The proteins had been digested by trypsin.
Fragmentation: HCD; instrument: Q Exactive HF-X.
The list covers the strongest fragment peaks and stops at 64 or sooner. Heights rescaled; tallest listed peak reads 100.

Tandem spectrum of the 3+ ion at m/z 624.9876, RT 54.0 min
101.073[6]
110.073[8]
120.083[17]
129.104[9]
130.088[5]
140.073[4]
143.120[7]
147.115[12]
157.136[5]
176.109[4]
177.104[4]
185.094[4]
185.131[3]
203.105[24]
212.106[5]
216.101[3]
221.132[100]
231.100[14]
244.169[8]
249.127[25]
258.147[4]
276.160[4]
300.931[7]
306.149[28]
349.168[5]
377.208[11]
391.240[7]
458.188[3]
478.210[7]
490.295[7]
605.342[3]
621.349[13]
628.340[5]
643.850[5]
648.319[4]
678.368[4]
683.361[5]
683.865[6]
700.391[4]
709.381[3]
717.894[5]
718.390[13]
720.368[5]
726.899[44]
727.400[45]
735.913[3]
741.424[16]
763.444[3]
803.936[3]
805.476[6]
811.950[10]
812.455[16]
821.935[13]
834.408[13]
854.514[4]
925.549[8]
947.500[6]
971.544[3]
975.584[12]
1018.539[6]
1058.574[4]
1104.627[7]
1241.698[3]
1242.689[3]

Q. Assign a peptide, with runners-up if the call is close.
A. TEGDAIDLSHALAFTSPK (confidence 0.90)

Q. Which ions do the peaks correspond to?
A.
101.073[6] none
110.073[8] immonium H
120.083[17] immonium F
129.104[9] y1-18
130.088[5] y1-17
140.073[4] none
143.120[7] none
147.115[12] y1
157.136[5] none
176.109[4] none
177.104[4] none
185.094[4] none
185.131[3] none
203.105[24] a2
212.106[5] none
216.101[3] none
221.132[100] none
231.100[14] b2
244.169[8] y2
249.127[25] none
258.147[4] none
276.160[4] none
300.931[7] none
306.149[28] none
349.168[5] none
377.208[11] none
391.240[7] none
458.188[3] none
478.210[7] none
490.295[7] none
605.342[3] none
621.349[13] none
628.340[5] none
643.850[5] y12^2
648.319[4] none
678.368[4] none
683.361[5] none
683.865[6] none
700.391[4] y13^2
709.381[3] none
717.894[5] none
718.390[13] none
720.368[5] none
726.899[44] y14-18^2
727.400[45] y14-17^2
735.913[3] y14^2
741.424[16] none
763.444[3] y7
803.936[3] none
805.476[6] none
811.950[10] none
812.455[16] none
821.935[13] y16^2
834.408[13] none
854.514[4] none
925.549[8] none
947.500[6] none
971.544[3] y9
975.584[12] none
1018.539[6] none
1058.574[4] y10
1104.627[7] none
1241.698[3] none
1242.689[3] none
Probably co-isolated: TFGIPNHEGLTTLLTEK (3+, m/z 624.35): b2 249.13, y2 276.16, b3 306.15, y3 377.21, y4 490.30, y7 805.48, y9 975.58, y10 1104.63